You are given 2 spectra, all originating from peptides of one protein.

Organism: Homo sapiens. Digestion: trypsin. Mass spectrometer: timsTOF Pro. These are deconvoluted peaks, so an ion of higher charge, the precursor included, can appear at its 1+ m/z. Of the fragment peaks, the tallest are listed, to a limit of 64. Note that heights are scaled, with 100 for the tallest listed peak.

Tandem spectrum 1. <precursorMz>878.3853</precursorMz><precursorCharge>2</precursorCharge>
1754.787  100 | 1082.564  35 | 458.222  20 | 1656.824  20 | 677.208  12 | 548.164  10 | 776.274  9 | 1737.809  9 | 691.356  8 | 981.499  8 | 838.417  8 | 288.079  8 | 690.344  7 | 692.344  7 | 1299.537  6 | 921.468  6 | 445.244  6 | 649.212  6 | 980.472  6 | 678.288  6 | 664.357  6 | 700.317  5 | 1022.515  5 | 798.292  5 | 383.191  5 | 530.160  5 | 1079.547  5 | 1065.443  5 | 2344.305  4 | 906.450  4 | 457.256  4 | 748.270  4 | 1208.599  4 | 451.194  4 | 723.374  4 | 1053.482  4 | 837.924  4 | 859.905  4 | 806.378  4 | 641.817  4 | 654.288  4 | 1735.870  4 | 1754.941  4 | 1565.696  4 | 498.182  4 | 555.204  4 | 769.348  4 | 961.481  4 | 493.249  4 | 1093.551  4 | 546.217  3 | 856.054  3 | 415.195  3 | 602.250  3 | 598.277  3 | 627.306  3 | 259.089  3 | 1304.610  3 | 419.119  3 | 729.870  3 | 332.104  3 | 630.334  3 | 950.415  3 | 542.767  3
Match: DDGMEEVVGHTQGPLDG
Match probability: 90%
Other candidates: none
Annotated peaks:
  458.222 y5
  677.208 b6
  548.164 b5
  776.274 b7
  288.079 b3
  649.212 a6
  980.472 y10
  678.288 b13²⁺
  383.191 y4-H2O
  530.160 b5-H2O
  1079.547 y11
  1208.599 y12
  806.378 y8-H2O
  1565.696 b15
  419.119 b4

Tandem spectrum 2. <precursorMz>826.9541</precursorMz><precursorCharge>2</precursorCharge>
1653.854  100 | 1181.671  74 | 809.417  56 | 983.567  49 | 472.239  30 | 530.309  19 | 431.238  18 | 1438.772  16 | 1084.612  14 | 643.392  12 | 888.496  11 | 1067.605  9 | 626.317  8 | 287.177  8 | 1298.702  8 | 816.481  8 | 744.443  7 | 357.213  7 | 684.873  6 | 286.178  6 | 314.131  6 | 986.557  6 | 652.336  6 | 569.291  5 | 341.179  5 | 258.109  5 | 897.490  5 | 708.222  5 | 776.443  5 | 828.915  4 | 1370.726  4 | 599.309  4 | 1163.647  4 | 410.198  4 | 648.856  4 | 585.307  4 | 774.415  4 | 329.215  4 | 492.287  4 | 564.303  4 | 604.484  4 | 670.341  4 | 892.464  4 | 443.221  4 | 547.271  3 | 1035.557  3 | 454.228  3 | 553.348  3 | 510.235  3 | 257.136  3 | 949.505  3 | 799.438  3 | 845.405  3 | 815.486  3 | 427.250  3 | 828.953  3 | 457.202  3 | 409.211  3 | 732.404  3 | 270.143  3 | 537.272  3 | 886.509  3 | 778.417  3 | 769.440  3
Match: TLAADPTPAATIVHFK
Match probability: 99%
Other candidates: none
Annotated peaks:
  1181.671 y11
  983.567 y9
  472.239 b5
  530.309 y4
  431.238 y3
  1438.772 y14
  1084.612 y10
  643.392 y5
  1067.605 y10-NH3
  744.443 y6
  357.213 b4
  286.178 b3
  652.336 b7-H2O
  569.291 b6
  341.179 int. TPAA
  258.109 int. AAD
  776.443 y15²⁺
  1163.647 y11-H2O
  648.856 y12²⁺
  492.287 y9²⁺
  670.341 b7
  454.228 b5-H2O
  815.486 y7
  270.143 int. TPA
  886.509 y8

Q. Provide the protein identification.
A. Tensin-1 (TNS1, Q9HBL0).